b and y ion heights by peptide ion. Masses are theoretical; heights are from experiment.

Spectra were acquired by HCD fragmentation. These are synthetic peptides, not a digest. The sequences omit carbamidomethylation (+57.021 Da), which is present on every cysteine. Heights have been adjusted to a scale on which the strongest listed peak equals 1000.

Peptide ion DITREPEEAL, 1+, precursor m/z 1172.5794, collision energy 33
132.102[24](y1) 229.118[109](b2) 330.166[79](b3) 332.182[37](y3) 461.224[14](y4) 486.267[496](b4) 558.277[620](y5) 615.310[691](b5)
687.320[56](y6) 841.405[375](b7) 843.421[104](y7) 944.468[177](y8) 970.448[543](b8) 1041.485[137](b9) 1057.552[1000](y9)

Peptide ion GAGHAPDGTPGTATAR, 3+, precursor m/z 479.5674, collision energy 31
129.066[63](b2) 175.119[213](y1) 186.087[47](b3) 246.156[46](y2) 303.635[42](b7^2+) 323.146[102](b4) 337.185[1000](y7^2+) 347.204[77](y3)
394.183[325](b5) 418.241[148](y4) 519.289[236](y5) 576.310[628](y6) 606.263[60](b7) 663.284[181](b8) 673.363[701](y7) 764.332[279](b9)

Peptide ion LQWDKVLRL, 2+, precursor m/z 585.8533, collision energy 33
132.102[21](y1) 242.150[398](b2) 288.203[56](y2) 314.729[21](y5^2+) 372.242[15](y6^2+) 401.287[94](y3) 428.229[20](b3) 465.282[248](y7^2+)
500.355[155](y4) 520.306[257](b8^2+) 529.311[296](y8^2+) 543.256[17](b4) 628.450[274](y5) 671.351[7](b5) 743.477[352](y6) 770.420[18](b6)
883.504[11](b7) 929.557[1000](y7) 1057.615[44](y8)

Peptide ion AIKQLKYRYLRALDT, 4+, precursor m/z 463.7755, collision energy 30
120.066[122](y1) 185.128[58](b2) 235.092[25](y2) 313.223[9](b3) 334.547[7](b8^3+) 433.579[8](y10^3+) 441.282[37](b4) 478.630[23](b11^3+)
502.309[16](b12^3+) 504.285[7](y8^2+) 513.960[11](y12^3+) 540.003[58](b13^3+) 556.658[1000](y13^3+) 578.346[323](b14^3+) 585.817[197](y9^2+) 594.353[306](y14^3+)
649.864[100](y10^2+) 688.399[12](y6) 706.406[195](y11^2+) 717.441[17](b11^2+) 770.436[381](y12^2+) 834.483[56](y13^2+) 851.462[7](y7)

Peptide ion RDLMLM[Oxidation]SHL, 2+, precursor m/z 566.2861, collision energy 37
132.102[85](y1) 269.161[771](y2) 272.135[187](b2) 356.193[195](y3) 385.219[159](b3) 388.693[68](b6^2+) 500.739[98](b8^2+) 516.260[652](b4)
629.344[1000](b5) 776.379[416](b6) 863.411[424](b7)

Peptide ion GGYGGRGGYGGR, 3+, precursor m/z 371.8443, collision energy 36
115.050[118](b2) 175.119[151](y1) 232.140[19](y2) 278.114[23](b3) 289.162[102](y3) 335.135[10](b4) 361.688[19](y7^2+) 390.199[87](y8^2+)
418.710[1000](y9^2+) 452.225[58](y4) 500.241[95](y10^2+) 509.247[95](y5) 528.752[14](y11^2+) 548.258[66](b6) 566.268[382](y6) 605.279[70](b7)
662.300[82](b8) 825.364[8](b9)